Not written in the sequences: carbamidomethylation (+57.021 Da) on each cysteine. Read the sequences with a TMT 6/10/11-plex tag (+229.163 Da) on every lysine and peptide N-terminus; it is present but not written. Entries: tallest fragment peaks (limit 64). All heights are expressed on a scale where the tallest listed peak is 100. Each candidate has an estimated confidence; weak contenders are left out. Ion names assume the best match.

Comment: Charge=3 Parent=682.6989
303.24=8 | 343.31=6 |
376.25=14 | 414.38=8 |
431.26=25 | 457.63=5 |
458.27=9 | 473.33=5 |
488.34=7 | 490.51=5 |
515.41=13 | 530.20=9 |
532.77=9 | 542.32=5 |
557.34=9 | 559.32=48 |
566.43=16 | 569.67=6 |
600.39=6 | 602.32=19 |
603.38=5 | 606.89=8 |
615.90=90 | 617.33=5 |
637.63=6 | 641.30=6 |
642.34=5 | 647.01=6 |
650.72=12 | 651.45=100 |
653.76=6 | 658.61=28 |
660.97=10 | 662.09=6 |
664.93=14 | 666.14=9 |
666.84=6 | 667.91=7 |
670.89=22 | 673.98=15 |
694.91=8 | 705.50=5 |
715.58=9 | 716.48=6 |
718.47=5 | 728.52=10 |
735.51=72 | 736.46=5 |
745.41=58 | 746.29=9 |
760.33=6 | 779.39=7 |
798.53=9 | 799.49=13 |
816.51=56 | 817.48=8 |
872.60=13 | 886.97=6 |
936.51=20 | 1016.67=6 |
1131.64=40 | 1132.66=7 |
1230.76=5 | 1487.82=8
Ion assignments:
mz,ion
303.24,y2
431.26,y3
559.32,y4
745.41,y6
816.51,y7
458.27,y8++
343.31,b1
414.38,b2
515.41,b3
602.32,b4
715.58,b5
1016.67,b8
1131.64,b9
566.43,b9++
1230.76,b10
615.90,b10++
651.45,b11++
694.91,b12++
1487.82,b13
872.60,b15++
936.51,b16++
542.32,y4-NH3
641.30,y5-NH3
798.53,y7-H2O
557.34,b9-H2O++
606.89,b10-H2O++
735.51,b13-H2O++
799.49,y7-NH3 or b14-H2O++
603.38,b4 13C
746.29,y6 13C
817.48,y7 13C
1132.66,b9 13C
Best candidate: IATSLD(-18.01)GFDVASVQQQR (70%); alternatively IATSLDGFD(-18.01)VASVQQQR (15%); alternatively something unlisted (15%)
Localization is not certain.
Protein: Perilipin-3 (PLIN3, O60664)
Organism: Homo sapiens

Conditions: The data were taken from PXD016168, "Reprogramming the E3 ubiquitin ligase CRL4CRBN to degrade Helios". The sample under study is from Homo sapiens. Sample conditions: run type: fraction series; strain: Jurkat; material: cells; health: T-cell acute lymphoblastic leukemia cell line; time: 4 hours; tmt channels: vehicle (DMSO) x3, ALV1 1 µM, ALV2 1 µM; fraction: 13. The peptides result from digestion with trypsin. The mass spectrometer used was Orbitrap Fusion Lumos, with CID as the fragmentation method. Fragment masses are of low resolution, good to about 0.5 m/z.